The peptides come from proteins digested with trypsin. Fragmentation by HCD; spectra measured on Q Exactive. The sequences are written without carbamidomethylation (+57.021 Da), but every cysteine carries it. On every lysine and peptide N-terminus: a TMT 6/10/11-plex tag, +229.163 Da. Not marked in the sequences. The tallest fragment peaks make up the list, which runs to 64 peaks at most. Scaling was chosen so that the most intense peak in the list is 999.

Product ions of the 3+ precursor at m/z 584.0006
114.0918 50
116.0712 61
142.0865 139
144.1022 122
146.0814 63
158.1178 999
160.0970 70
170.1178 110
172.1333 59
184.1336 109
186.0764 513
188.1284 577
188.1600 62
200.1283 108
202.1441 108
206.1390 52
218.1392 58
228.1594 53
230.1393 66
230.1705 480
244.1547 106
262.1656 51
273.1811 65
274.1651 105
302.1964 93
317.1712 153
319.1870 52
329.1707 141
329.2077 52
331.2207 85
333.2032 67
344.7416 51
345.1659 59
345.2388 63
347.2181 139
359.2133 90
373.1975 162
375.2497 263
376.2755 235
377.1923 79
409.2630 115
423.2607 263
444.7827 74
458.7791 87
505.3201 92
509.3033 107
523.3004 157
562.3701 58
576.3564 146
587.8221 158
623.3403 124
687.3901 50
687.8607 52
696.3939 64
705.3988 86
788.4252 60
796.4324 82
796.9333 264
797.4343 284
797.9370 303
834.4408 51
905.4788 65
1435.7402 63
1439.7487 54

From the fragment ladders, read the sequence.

Taking the precursor at m/z 584.0006 with its charge of 3+, we get a neutral mass of 1748.980 Da.

The y series is read from the C-terminus and starts from water plus a proton (19.018):
y1 376.2755: +357.2577 = K(+229.16)
y2 505.3201: +129.0446 = E
y3 576.3564: +71.0363 = A
y4 705.3988: +129.0424 = E
y5 834.4408: +129.0420 = E
y6 905.4788: +71.0380 = A
Final y -> MH+: 844.51 = a stretch that the mass alone does not identify

Putting the steps together: {844.51}AEEAEK. This is not a full sequence.

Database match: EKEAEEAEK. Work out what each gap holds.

844.51: [TMT6plex]-EK[TMT6plex]E, 844.506 by calculation
The peptide's calculated mass is 1748.976 Da.

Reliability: 0.99
Labelled peaks:
230.1705: intact tag
244.1547: y2-H2O++
331.2207: a1
359.2133: b1
376.2755: y1
423.2607: b3++
458.7791: b4++
505.3201: y2
523.3004: b5++
576.3564: y3
587.8221: b6++
623.3403: b7++
687.3901: y4-H2O
687.8607: b8++
696.3939: y8++
705.3988: y4
834.4408: y5
905.4788: y6